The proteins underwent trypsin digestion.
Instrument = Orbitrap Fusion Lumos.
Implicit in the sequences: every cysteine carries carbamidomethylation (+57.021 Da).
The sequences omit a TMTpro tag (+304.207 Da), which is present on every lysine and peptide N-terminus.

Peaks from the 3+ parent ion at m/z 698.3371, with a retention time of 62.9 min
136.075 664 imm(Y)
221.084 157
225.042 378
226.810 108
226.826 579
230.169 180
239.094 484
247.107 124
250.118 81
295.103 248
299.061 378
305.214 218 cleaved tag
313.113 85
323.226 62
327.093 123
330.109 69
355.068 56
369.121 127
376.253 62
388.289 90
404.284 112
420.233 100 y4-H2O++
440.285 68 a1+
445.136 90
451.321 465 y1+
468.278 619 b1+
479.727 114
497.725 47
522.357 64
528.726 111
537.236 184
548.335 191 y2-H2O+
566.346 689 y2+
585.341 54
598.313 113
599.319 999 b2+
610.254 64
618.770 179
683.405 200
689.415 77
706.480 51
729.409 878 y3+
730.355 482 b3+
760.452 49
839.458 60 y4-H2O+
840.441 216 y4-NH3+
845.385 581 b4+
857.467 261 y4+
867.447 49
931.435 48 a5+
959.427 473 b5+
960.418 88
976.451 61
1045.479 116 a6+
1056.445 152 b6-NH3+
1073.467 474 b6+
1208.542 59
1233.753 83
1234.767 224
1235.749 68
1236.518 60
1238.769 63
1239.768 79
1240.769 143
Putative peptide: YMMDNNYQYS(+27.99)K
Estimated confidence: 90%
Modifications: formylation on S10
Monoisotopic mass: 2091.9891 Da
Bonds covered: 10 of 10
Neutral mass: 2091.989 Da